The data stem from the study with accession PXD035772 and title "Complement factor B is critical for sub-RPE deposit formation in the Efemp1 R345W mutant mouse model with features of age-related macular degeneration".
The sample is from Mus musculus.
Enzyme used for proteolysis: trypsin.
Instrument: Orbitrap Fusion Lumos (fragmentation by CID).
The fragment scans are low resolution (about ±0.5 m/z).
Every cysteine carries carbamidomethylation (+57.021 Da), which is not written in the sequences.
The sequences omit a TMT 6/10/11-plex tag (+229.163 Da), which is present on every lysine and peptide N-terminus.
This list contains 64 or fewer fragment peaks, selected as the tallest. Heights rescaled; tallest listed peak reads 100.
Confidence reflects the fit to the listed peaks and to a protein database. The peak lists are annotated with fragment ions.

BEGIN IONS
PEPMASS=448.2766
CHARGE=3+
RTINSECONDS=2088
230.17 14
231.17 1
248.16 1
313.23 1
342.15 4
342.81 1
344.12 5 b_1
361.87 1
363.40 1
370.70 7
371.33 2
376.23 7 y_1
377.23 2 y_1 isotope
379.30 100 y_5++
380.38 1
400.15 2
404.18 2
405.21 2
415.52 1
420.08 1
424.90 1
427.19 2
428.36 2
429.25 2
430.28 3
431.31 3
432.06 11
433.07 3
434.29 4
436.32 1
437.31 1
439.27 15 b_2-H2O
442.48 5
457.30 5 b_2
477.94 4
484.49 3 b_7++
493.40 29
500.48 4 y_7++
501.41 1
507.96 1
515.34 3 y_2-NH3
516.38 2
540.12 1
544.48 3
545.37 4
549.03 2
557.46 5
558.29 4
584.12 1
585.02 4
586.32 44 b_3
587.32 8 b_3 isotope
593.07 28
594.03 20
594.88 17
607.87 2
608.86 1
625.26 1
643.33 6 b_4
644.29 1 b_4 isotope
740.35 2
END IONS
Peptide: NLEGPARK (0.85)
Mods: only the fixed ones
Calculated mass: 1341.8134 Da
Matched intensity: 49%
Bond coverage: 5 of 7
Observed mass: 1341.808 Da
Stretches of unproven order: P5-R7